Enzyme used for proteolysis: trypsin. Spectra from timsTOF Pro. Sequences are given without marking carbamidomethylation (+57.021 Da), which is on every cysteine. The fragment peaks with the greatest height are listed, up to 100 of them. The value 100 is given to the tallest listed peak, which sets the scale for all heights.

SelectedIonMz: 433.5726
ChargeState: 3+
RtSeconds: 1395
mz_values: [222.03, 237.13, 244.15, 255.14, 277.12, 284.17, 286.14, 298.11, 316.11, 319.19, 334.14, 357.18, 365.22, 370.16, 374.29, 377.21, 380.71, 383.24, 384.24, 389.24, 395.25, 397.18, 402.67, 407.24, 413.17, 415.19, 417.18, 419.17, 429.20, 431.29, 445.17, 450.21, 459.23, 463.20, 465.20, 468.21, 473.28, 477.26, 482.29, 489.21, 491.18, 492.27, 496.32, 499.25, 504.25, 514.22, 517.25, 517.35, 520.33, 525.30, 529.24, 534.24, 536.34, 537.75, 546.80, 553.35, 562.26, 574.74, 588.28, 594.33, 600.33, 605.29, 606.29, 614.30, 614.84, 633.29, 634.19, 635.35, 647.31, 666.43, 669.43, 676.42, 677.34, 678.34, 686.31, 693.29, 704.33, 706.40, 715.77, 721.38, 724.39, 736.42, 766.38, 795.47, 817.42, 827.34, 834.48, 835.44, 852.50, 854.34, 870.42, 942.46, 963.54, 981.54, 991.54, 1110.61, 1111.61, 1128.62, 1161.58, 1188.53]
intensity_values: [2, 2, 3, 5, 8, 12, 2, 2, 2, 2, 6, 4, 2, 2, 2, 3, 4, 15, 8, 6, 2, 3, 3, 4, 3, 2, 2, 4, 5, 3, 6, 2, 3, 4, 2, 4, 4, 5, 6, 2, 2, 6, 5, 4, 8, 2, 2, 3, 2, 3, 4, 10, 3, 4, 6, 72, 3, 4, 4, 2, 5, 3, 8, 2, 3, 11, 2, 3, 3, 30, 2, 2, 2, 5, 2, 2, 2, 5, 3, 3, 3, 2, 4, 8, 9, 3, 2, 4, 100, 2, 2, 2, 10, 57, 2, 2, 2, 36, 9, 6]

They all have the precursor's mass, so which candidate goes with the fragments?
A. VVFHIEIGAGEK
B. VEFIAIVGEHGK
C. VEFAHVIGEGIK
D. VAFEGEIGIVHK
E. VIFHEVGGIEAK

The answer is D, VAFEGEIGIVHK. Ion matches (b and y): 2 for A, 1 for B, 2 for C, 12 for D and 1 for E.

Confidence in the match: 90%
Fragment matches: 284.17 y2, 383.24 y3, 496.32 y4, 553.35 y5, 666.43 y6, 795.47 y7, 852.50 y8, 981.54 y9, 1128.62 y10, 600.33 y11(2+), 504.25 b5, 633.29 b6, 389.24 y7-H2O(2+), 834.48 y8-H2O, 963.54 y9-H2O, 1110.61 y10-H2O, 605.29 a6, 277.12 int(FE), 334.14 int(FEG), 429.20 int(EGEI), 1111.61 y10-H2O M+1